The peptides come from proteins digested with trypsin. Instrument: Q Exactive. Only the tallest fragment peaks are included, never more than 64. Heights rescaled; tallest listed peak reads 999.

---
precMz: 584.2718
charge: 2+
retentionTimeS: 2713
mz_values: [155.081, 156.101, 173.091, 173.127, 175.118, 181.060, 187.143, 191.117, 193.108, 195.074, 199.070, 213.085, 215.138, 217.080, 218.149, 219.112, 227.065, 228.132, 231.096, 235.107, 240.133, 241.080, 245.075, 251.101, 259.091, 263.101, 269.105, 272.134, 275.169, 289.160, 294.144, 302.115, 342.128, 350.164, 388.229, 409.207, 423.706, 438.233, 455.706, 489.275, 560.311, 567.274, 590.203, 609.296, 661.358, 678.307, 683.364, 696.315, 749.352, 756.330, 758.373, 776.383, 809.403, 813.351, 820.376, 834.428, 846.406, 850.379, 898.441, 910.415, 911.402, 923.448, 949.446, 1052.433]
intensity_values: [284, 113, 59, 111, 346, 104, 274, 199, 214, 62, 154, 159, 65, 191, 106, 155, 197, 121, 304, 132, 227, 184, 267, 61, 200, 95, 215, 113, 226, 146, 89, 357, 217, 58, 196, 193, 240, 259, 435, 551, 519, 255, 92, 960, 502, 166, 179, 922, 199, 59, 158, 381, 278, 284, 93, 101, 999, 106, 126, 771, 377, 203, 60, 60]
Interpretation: EDFDTATVNR (0.90)
Modified residues: none
Precursor error: +7.4 ppm
Share of listed intensity explained: 25%
Backbone bonds with an ion: 8 of 9
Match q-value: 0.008
Precursor neutral mass: 1166.529 Da
Order taken from the database: E1-D2
Assigned peaks: 175.118 [y_1], 289.160 [y_2], 388.229 [y_3], 489.275 [y_4], 560.311 [y_5], 661.358 [y_6], 776.383 [y_7], 923.448 [y_8], 245.075 [b_2], 272.134 [y_2-NH3], 758.373 [y_7-H2O], 227.065 [b_2-H2O], 590.203 [b_5-H2O], 217.080 [a_2]